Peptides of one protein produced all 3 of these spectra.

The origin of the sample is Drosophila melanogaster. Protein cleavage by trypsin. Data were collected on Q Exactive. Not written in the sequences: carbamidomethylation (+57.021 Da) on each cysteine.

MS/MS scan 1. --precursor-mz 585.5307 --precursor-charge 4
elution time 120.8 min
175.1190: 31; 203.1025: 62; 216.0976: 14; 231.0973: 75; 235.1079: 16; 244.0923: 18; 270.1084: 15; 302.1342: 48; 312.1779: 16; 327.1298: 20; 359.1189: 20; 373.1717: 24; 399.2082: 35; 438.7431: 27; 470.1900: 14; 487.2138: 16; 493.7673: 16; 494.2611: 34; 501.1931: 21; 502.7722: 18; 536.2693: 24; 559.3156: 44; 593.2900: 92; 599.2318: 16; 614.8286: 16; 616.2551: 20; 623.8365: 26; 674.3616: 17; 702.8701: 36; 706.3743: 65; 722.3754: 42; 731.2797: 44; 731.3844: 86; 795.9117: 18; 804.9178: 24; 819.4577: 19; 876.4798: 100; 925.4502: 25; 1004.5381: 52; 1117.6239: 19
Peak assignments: {"y1": 175.1190, "y2": 312.1779, "y3": 399.2082, "y4": 536.2693, "y5": 593.2900, "y6": 706.3743, "y7": 819.4577, "y8": 876.4798, "y8^2+": 438.7431, "y9": 1004.5381, "y9^2+": 502.7722, "y10": 1117.6239, "y10^2+": 559.3156, "y11^2+": 623.8365, "y12^2+": 674.3616, "y13^2+": 702.8701, "y14^2+": 731.3844, "y15^2+": 804.9178, "b2": 231.0973, "b3": 302.1342, "b4": 373.1717, "b5": 487.2138, "b6": 616.2551, "b7": 731.2797, "y9-H2O^2+": 493.7673, "y9-NH3^2+": 494.2611, "y11-H2O^2+": 614.8286, "y14-H2O^2+": 722.3754, "y15-H2O^2+": 795.9117, "b5-NH3": 470.1900, "b6-NH3": 599.2318, "a2": 203.1025, "int. GGT": 216.0976, "int. NE": 244.0923, "int. NED": 359.1189}
First choice: TEAANEDFGGTELQGLLGHSHR, probability 0.99

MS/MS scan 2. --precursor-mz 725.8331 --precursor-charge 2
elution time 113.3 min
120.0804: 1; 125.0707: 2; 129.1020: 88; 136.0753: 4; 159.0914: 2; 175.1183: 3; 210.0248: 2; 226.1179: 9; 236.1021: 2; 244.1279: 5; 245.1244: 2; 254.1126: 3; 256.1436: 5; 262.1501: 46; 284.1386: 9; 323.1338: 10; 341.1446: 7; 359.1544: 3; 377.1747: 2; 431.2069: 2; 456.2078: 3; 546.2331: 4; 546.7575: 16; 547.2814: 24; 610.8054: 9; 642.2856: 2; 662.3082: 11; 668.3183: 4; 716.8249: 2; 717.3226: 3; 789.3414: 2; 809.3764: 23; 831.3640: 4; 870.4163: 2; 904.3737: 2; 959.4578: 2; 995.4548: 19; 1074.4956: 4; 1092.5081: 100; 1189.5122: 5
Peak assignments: {"y1": 175.1183, "y2": 262.1501, "y3": 377.1747, "y5": 547.2814, "y6": 662.3082, "y7": 809.3764, "y8": 995.4548, "y9": 1092.5081, "y9^2+": 546.7575, "y10^2+": 610.8054, "y11^2+": 668.3183, "b3": 359.1544, "b4": 456.2078, "b5": 642.2856, "b7": 904.3737, "b10": 1189.5122, "y2-NH3": 245.1244, "b3-H2O": 341.1446, "prec-H2O^2+": 716.8249, "prec-NH3^2+": 717.3226, "int. DK": 244.1279, "int. PW-CO": 256.1436, "int. PW": 284.1386, "int. PWF": 431.2069, "int. PWFD": 546.2331, "F immonium": 120.0804, "W immonium": 159.0914}
First choice: DDKPWFDGLDSR, probability 0.99

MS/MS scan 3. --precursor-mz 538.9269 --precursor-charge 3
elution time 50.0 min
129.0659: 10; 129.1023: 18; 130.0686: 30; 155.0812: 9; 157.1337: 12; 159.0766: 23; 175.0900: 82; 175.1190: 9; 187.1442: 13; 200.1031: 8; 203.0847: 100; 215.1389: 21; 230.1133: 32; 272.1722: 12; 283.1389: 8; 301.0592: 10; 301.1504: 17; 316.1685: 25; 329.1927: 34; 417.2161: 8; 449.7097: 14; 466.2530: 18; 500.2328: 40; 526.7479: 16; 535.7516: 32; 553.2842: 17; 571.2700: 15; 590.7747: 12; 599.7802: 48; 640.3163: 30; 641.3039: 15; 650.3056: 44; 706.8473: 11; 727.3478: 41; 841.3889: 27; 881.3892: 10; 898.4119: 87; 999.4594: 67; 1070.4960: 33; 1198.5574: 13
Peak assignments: {"y1": 175.1190, "y2": 272.1722, "y3": 329.1927, "y4": 466.2530, "y5": 553.2842, "y6": 640.3163, "y7": 727.3478, "y8": 841.3889, "y9": 898.4119, "y9^2+": 449.7097, "y10": 999.4594, "y10^2+": 500.2328, "y11": 1070.4960, "y11^2+": 535.7516, "y12^2+": 571.2700, "y13": 1198.5574, "y13^2+": 599.7802, "y14^2+": 650.3056, "y15^2+": 706.8473, "b2": 203.0847, "b3": 316.1685, "b4": 417.2161, "y9-NH3": 881.3892, "y11-H2O^2+": 526.7479, "y13-H2O^2+": 590.7747, "y14-H2O^2+": 641.3039, "a2": 175.0900, "int. GA": 129.0659, "int. GP": 155.0812, "int. TG": 159.0766, "int. LT-CO": 187.1442, "int. GAA": 200.1031, "int. LT": 215.1389, "int. TGA": 230.1133, "int. TGAA": 301.1504}
First choice: MALTGAATGNSSSHGPR, probability 0.99

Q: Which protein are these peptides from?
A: Protein smoothened (smo, P91682).

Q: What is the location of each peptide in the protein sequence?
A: DDKPWFDGLDSR (69-80), MALTGAATGNSSSHGPR (648-664), TEAANEDFGGTELQGLLGHSHR (993-1014).

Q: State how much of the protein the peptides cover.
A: Coverage: 51 of 1036 residues, 5%.